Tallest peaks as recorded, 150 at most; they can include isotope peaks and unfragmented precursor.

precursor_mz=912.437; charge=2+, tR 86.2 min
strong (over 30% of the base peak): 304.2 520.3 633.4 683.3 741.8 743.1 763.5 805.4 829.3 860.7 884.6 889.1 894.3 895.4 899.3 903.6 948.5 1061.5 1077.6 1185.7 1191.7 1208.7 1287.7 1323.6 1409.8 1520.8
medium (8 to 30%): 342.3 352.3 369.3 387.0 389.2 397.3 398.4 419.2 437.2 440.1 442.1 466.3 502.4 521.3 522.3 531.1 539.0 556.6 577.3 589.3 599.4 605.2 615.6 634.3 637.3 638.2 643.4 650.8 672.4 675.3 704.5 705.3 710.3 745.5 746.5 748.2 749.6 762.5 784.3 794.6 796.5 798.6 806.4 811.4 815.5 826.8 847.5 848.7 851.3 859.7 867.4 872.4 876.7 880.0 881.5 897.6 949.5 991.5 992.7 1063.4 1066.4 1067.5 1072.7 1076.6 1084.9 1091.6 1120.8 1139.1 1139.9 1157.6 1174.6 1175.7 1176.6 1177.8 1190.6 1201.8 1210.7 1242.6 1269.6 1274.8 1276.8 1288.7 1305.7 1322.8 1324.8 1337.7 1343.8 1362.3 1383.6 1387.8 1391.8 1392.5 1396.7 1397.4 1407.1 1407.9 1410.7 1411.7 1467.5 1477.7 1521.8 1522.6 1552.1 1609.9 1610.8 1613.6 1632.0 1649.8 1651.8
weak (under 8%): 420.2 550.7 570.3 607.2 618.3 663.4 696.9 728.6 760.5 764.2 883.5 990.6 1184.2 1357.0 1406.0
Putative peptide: LTSLSNM(ox)IDEALTDER (99%)
Modified residues: oxidation on M7
Elemental formula: C74H126N20O31S
Calculated mass: 1822.8619 Da
Matched intensity: 33%
Bonds covered: 13 of 15
From protein: SPbeta prophage-derived glycosyltransferase SunS (sunS, O31986)
Taxon: Bacillus subtilis
Neutral mass: 1822.859 Da
Order not fixed by the main ion series: L1-T2, S3-L4
Fragment ions: 948.5 y8; 304.2 y2; 1409.8 y12; 1208.7 y10; 805.4 y14 2+; 903.6 p-H2O 2+; 520.3 y4; 633.4 y5; 1287.7 b12-NH3; 1061.5 y9; 763.5 b7; 1520.8 b14; 1191.7 b11; 1410.7 y12 M+1; 705.3 y12 2+; 1521.8 b14 M+1; 1190.6 y10-H2O; 1174.6 b11-NH3; 1387.8 b13-H2O; 599.4 b6-NH3; 704.5 y6; 1649.8 b15; 1288.7 b12-NH3 M+1; 502.4 b5; 1610.8 y14 M+1; 634.3 y5 M+1; 397.3 b4-H2O; 1609.9 y14; 419.2 y3; 991.5 b9; 746.5 b7-NH3; 1322.8 y11; 521.3 y4 M+1; 949.5 y8 M+1; 815.5 y7-H2O; 745.5 b7-H2O

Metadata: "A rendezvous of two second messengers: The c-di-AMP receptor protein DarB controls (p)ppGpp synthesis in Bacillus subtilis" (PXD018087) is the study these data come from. The material is from Bacillus subtilis subsp. subtilis str. 168. The sample: strain: 168; material: affinity pull-down eluate; extract: SDS-PAGE gel band, in-gel trypsin digest. The sample was digested using trypsin. Fragmentation: CID. Expect fragment mass errors of up to 0.5 m/z.